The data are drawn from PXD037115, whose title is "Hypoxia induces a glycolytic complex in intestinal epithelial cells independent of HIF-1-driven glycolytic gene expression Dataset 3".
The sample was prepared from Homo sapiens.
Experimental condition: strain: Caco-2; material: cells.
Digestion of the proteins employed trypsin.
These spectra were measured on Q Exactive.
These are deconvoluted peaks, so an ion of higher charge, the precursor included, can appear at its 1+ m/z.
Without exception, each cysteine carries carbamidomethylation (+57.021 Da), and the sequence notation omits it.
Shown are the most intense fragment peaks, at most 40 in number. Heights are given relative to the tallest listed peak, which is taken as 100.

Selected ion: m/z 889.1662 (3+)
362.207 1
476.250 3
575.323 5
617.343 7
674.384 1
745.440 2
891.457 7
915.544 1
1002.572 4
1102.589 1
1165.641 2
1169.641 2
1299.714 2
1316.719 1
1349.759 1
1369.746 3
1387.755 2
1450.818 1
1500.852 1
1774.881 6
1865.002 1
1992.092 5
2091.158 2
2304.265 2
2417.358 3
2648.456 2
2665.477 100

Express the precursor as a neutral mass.
The neutral mass is 2664.477 Da, from (m/z − 1.00728) × 3.

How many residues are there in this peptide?
Peptide length = 24 residues.

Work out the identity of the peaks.
y5 617.343, y6 745.440, y8 915.544, y9 1002.572, y10 1165.641, y12 1349.759, y13 1450.818, y18 1992.092, y19 2091.158, y21 2304.265, y22 2417.358, b3 362.207, b4 476.250, b5 575.323, b6 674.384, b10 1102.589, b12 1316.719, b13 1387.755, b14 1500.852, b13-H2O 1369.746, precursor 2665.477

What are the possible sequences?
TFINVVKNEGITALYSGLKPTMIR, confident

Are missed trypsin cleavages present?
1, C-terminal to K7.